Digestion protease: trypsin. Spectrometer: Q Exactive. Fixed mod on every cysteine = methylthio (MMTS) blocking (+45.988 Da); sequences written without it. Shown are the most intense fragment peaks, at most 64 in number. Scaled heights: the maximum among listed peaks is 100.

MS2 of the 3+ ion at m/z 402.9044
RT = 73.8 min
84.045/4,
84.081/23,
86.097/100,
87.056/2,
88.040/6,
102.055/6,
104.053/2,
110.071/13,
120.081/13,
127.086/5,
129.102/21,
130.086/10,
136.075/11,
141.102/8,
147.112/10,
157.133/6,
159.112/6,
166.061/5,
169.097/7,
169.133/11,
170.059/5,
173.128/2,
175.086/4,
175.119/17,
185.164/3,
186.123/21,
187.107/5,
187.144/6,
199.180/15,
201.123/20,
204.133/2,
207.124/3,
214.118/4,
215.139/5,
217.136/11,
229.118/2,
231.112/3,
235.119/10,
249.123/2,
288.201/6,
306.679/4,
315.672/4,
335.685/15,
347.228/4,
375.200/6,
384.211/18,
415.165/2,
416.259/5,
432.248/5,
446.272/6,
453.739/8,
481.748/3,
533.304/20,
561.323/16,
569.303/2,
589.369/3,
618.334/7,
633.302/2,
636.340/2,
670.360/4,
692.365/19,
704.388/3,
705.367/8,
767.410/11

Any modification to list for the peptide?
No, none to report.

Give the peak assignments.
86.097 = L/I immonium, 186.123 = a2, 533.304 = y5, 384.211 = y7(2+), 175.119 = y1, 335.685 = y6(2+), 110.071 = H immonium, 767.410 = y7, 235.119 = internal PH, 288.201 = y2, 446.272 = y4, 670.360 = y6, 214.118 = b2, 207.124 = internal PH-CO, 87.056 = a1

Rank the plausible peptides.
NVLLPHSTGLR
Posterior probability: 99%

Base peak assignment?
The ion L/I immonium accounts for m/z 86.097: the immonium ion of leucine or isoleucine.

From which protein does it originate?
2-acyl-1-lysophosphatidylinositol acyltransferase (CST26, P38226), residues 251 to 261.